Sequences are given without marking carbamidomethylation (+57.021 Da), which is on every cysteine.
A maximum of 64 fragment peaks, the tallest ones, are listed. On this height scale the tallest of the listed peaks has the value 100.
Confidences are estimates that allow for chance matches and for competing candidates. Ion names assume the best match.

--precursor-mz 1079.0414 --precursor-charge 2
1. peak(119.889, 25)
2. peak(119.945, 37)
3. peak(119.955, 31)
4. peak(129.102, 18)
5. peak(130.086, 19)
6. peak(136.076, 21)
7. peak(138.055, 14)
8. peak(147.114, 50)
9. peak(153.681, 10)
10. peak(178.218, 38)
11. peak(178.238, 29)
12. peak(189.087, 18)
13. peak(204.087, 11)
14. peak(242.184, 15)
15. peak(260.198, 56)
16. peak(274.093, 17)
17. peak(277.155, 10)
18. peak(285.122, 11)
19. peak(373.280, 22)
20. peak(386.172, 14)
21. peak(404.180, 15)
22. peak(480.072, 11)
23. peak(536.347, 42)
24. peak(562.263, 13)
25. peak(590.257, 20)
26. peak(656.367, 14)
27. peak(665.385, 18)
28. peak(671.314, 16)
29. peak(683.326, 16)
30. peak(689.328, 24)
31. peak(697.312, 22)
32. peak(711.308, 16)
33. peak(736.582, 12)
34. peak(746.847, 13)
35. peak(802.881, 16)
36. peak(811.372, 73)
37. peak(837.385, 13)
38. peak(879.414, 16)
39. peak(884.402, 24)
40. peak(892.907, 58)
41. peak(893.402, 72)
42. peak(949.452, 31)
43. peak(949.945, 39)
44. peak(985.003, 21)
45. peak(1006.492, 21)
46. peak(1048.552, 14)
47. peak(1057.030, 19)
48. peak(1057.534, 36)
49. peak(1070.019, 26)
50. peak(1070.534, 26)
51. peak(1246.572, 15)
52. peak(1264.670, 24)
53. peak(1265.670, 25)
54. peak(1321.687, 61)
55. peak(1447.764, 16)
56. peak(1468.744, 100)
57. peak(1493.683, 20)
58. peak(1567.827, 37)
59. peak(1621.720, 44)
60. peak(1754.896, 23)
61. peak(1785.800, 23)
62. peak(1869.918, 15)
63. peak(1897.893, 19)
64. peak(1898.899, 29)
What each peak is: -
Best match: unknown
Neutral mass: 2156.068 Da

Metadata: Digested with trypsin. Instrument = Orbitrap Fusion Lumos; fragmentation = HCD.